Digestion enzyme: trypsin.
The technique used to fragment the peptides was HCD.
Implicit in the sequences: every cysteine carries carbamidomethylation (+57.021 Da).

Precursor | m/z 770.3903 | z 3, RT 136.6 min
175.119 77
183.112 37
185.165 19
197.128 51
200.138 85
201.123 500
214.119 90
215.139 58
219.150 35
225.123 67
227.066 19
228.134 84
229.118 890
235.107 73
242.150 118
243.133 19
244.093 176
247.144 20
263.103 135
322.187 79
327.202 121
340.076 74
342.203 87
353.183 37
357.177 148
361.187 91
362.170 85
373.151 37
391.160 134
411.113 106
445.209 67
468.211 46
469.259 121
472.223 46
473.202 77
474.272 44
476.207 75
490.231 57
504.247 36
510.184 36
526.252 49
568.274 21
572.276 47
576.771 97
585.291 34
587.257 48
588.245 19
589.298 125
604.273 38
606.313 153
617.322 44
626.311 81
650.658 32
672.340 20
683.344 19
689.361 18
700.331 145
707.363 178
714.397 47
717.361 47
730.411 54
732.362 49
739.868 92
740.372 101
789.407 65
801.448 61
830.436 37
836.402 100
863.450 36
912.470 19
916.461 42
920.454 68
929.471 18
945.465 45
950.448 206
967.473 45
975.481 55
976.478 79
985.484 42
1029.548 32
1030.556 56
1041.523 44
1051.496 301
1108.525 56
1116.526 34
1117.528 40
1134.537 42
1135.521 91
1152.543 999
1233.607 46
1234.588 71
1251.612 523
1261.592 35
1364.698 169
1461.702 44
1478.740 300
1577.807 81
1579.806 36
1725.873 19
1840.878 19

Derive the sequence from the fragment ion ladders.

The precursor sits at m/z 770.3903 with charge 3+, so the neutral mass is 2308.149 Da.

With water plus a proton (19.018) as the starting point, the y ladder from the C-terminus reads:
y1 175.119: +156.101 = R
y2 322.187: +147.068 = F
y3 469.259: +147.072 = F
y4 606.313: +137.054 = H
y5 707.363: +101.050 = T
y6 836.402: +129.039 = E
y7 950.448: +114.046 = N
y8 1051.496: +101.048 = T
y9 1152.543: +101.047 = T
y10 1251.612: +99.069 = V
y11 1364.698: +113.086 = L/I
y12 1478.740: +114.042 = N
y13 1577.807: +99.067 = V
Delta (MH+ - last y): 731.35 = unidentified residues

b fragments, read from the N-terminus, starting with one proton (1.007):
b2 229.118: +228.111 = a gap that may be D + L/I, or E + V, or M + P (this step gives no order)
b3 342.203: +113.085 = L/I
b5 585.291: +243.088 = a gap that may be D + Q, or E + N, or G + W (this step gives no order)
b6 732.362: +147.071 = F
b8 945.465: +213.103 = a gap that may be G + R, or N + V (this step gives no order)

The steps fix <gap 228.111>L<gap 243.088>FVNLVTTNETHFFR, where a mass stands for residues that they leave open. I and L are not distinguished.

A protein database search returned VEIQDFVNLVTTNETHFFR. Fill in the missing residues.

VE weighs 228.111, for the gap of 228.111.
QD weighs 243.086, for the gap of 243.088.
Calculated mass 2308.149 Da; observed 2308.149 Da.

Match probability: 99%
Fragment matches:
175.119  y1+
200.138  internal-NL-CO
201.123  a2+
214.119  internal-VN
215.139  internal-EI-CO
219.150  internal-FV-CO
225.123  internal-EI-H2O
228.134  internal-NL
229.118  b2+
235.107  internal-DF-CO
242.150  internal-IQ
243.133  internal-EI
244.093  internal-QD
247.144  internal-FV
263.103  internal-DF
322.187  y2+
327.202  internal-VNL
342.203  b3+
357.177  internal-IQD
361.187  internal-FVN
362.170  internal-DFV
391.160  internal-QDF
469.259  y3+
474.272  internal-FVNL
490.231  internal-QDFV
504.247  internal-IQDF
526.252  y8++
576.771  y9++
585.291  b5+
606.313  y4+
626.311  y10++
707.363  y5+
732.362  b6+
739.868  y12++
740.372  y12++ isotope
789.407  y13++
836.402  y6+
920.454  y15++
945.465  b8+
950.448  y7+
975.481  y16-H2O++
985.484  b17-H2O++
1041.523  b9-NH3+
1051.496  y8+
1134.537  y9-H2O+
1135.521  y9-NH3+
1152.543  y9+
1233.607  y10-H2O+
1234.588  y10-NH3+
1251.612  y10+
1364.698  y11+
1461.702  y12-NH3+
1478.740  y12+
1577.807  y13+
Likely co-fragmented peptide: AIYFHSTFEADTQAIAELER [z=3] - y5+ 617.322, y6+ 730.411, y7+ 801.448, b8+ 967.473, y9+ 1030.556